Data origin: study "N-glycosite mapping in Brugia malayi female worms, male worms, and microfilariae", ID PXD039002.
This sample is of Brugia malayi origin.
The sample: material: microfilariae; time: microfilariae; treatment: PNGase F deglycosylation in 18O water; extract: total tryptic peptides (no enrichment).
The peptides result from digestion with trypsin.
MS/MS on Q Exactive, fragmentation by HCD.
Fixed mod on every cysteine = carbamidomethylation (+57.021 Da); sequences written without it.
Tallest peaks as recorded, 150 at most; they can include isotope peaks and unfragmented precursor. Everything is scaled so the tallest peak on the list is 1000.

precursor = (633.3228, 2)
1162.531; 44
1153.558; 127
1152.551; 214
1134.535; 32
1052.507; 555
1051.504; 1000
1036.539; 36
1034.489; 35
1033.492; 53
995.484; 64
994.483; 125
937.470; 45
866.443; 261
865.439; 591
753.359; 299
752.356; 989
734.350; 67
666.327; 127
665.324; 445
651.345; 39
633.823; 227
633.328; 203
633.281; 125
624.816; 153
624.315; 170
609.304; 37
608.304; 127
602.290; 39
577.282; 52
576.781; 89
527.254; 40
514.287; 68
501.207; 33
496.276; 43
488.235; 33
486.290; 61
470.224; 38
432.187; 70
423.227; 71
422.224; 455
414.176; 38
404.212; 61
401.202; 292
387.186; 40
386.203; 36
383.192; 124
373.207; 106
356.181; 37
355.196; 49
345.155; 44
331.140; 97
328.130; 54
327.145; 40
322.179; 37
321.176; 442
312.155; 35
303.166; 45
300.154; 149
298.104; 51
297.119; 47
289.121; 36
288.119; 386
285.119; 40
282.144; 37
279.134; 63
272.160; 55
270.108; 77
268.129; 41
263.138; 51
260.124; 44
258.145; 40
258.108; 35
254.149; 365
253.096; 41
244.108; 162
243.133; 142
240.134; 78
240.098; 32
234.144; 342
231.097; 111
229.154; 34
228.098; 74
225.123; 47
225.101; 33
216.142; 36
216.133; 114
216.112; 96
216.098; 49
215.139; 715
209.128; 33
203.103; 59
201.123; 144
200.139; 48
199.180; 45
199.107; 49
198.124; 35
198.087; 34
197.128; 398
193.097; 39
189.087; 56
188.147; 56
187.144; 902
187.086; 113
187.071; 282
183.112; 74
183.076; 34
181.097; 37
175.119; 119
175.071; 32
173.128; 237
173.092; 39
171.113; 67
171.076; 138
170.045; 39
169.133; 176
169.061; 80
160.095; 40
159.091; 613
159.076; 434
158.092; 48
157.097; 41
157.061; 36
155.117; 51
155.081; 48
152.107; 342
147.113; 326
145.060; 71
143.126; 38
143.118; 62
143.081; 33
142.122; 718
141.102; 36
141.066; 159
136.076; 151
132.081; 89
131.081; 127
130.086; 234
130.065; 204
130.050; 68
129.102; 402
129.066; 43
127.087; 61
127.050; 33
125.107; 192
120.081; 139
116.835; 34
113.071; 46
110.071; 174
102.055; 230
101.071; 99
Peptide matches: {"LTGELSGWTSSK": "99%"}
Molecular formula: C55H88N14O20
Theoretical neutral mass: 1264.6299 Da
Precursor mass error: +0.9 ppm
Cleavages seen: 11 of 11
Protein match: Aconitate hydratase, mitochondrial (bma-aco-2.5, A0A0J9Y9D6)
Residues: 233-244
Species: Brugia malayi
Measured neutral mass: 1264.631 Da
Peak assignments: {"102.055": "Imm-E", "127.050": "int(SG-18)", "129.102": "y1-18", "130.086": "y1-17", "131.081": "int(TG-28)", "141.066": "int(TG-18)", "145.060": "int(SG)", "147.113": "y1", "157.061": "int(SS-18)", "159.076": "int(TG)", "159.091": "Imm-W", "160.095": "Imm-W isotope", "169.061": "int(GE-18)", "171.076": "int(TS-18)", "173.128": "int(LS-28)", "175.071": "int(SS)", "183.112": "int(LS-18)", "187.071": "int(GE)", "187.144": "a2", "188.147": "a2 isotope", "189.087": "int(TS)", "197.128": "b2-18", "201.123": "int(LS)", "215.139": "b2", "216.112": "int(GW-28)", "216.133": "y2-18", "225.123": "int(EL-18)", "234.144": "y2", "240.134": "int(LSG-18)", "243.133": "int(EL)", "244.108": "int(GW)", "254.149": "b3-18", "258.145": "int(LSG)", "270.108": "int(TGE-18)", "272.160": "b3", "282.144": "int(GEL-18)", "288.119": "int(TGE)", "289.121": "int(TGE) isotope", "300.154": "int(GEL)", "303.166": "y3-18", "321.176": "y3", "322.179": "y3 isotope", "327.145": "int(GWT-18)", "331.140": "int(SGW)", "345.155": "int(GWT)", "373.207": "a4", "383.192": "b4-18", "387.186": "int(GELS)", "401.202": "b4", "404.212": "y4-18", "422.224": "y4", "423.227": "y4 isotope", "432.187": "int(SGWT)", "486.290": "a5", "496.276": "b5-18", "514.287": "b5", "576.781": "y11^2+", "577.282": "y11^2+ isotope", "608.304": "y5", "609.304": "y5 isotope", "624.315": "precursor-18^2+", "624.816": "precursor-18^2+ isotope", "665.324": "y6", "666.327": "y6 isotope", "734.350": "y7-18", "752.356": "y7", "753.359": "y7 isotope", "865.439": "y8", "866.443": "y8 isotope", "994.483": "y9", "995.484": "y9 isotope", "1033.492": "y10-18", "1034.489": "y10-18 isotope", "1051.504": "y10", "1052.507": "y10 isotope", "1134.535": "y11-18", "1152.551": "y11", "1153.558": "y11 isotope"}